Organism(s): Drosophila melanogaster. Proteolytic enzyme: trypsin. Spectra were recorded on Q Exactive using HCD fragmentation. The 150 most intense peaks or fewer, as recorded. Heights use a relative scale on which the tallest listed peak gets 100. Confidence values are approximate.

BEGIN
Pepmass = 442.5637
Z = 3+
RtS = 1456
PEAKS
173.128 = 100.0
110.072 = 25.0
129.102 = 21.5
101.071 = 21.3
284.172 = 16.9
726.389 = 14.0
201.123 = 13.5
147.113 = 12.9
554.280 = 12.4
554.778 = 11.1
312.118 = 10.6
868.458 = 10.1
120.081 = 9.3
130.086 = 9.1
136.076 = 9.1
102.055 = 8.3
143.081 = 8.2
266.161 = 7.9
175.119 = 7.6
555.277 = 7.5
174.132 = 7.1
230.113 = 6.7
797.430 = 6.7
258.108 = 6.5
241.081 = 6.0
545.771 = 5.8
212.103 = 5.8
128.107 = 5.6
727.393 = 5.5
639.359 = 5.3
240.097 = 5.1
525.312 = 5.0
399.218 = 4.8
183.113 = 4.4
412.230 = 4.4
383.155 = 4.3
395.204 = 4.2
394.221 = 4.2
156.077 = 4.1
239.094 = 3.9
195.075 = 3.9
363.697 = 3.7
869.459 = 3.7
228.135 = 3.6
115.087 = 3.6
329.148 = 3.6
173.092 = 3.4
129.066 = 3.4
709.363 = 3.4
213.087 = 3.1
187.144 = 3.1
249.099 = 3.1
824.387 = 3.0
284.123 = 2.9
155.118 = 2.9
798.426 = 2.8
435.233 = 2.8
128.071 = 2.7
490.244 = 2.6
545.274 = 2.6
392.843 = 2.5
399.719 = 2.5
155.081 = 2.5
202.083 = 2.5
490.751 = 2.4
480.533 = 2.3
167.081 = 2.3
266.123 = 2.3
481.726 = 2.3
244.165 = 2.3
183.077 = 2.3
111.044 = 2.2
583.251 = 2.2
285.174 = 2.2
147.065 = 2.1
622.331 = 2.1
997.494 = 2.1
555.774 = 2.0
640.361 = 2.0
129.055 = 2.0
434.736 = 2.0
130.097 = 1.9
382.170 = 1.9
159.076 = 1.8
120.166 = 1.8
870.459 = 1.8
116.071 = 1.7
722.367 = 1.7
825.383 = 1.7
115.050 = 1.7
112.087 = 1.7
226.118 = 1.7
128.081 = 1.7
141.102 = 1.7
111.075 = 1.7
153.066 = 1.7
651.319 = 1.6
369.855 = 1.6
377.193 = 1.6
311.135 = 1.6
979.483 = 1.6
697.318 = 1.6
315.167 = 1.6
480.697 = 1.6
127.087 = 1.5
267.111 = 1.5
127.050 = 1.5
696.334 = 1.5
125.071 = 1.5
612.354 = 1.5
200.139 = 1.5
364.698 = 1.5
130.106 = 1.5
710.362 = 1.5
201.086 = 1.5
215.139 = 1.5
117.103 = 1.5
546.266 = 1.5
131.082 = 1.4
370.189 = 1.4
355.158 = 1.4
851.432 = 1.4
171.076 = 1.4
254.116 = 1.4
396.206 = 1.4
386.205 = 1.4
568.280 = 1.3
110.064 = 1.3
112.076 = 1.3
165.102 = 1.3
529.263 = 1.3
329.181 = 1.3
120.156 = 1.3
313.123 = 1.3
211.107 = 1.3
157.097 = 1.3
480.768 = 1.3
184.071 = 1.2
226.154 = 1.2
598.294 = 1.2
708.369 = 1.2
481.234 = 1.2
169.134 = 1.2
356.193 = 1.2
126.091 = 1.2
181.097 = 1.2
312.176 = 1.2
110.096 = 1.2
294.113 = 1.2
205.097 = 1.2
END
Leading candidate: TVQEAASNLQHK (confidence 0.99)
Molecular formula: C55H92N18O20 | Monoisotopic mass: 1324.6735 Da | Error: -3.2 ppm | Matched intensity: 70% | Bonds covered: 10 of 11 | Neutral mass: 1324.669 Da | Order not fixed by the main ion series: T1-V2
Ions assigned: y1 +K 147.11 | y2 +H 284.17 | y3 +Q 412.23 | y4 +L 525.31 | y5 +N 639.36 | y6 +S 726.39 | y6(2+) 363.70 | y7 +A 797.43 | y7(2+) 399.22 | y8 +A 868.46 | y8(2+) 434.74 | y9 +E 997.49 | b2 +TV 201.12 | b3 +Q 329.18 | b5 +EA 529.26 | y1-H2O 129.10 | y1-NH3 130.09 | y2-H2O 266.16 | y3-H2O 394.22 | y3-NH3 395.20 | y5-NH3 622.33 | y6-H2O 708.37 | y6-NH3 709.36 | y8-NH3 851.43 | y9-H2O 979.48 | y9-H2O(2+) 490.24 | y10-H2O(2+) 554.28 | b2-H2O 183.11 | a2 173.13 | internal-AA-CO 115.09 | internal-AS-CO 131.08 | internal-AA 143.08 | internal-AS 159.08 | internal-EA-CO 173.09 | internal-EA-H2O 183.08 | internal-SN-H2O 184.07 | internal-VQ-CO 200.14 | internal-EA 201.09 | internal-SN 202.08 | internal-AAS-H2O 212.10 | internal-VQ 228.14 | internal-AAS 230.11 | internal-QE-H2O 240.10 | internal-QE 258.11 | internal-QH 266.12 | internal-QEA-H2O 311.14 | internal-SNL 315.17 | internal-QEA 329.15 | internal-NLQ 356.19 | internal-ASNL 386.21 | imm. Q 101.07 | imm. E 102.06 | imm. H 110.07 | imm. H isotope 111.08 | y1-H2O isotope 130.11 | a2 isotope 174.13 | y2 isotope 285.17 | y3-NH3 isotope 396.21 | y7(2+) isotope 399.72 | y9-H2O(2+) isotope 490.75 | y10-H2O(2+) isotope 554.78 | y10-H2O(2+) 2nd isotope 555.28 | y10-H2O(2+) 3rd isotope 555.77 | y5 isotope 640.36 | y6-NH3 isotope 710.36 | y6 isotope 727.39 | y7 isotope 798.43 | y8 isotope 869.46 | y8 2nd isotope 870.46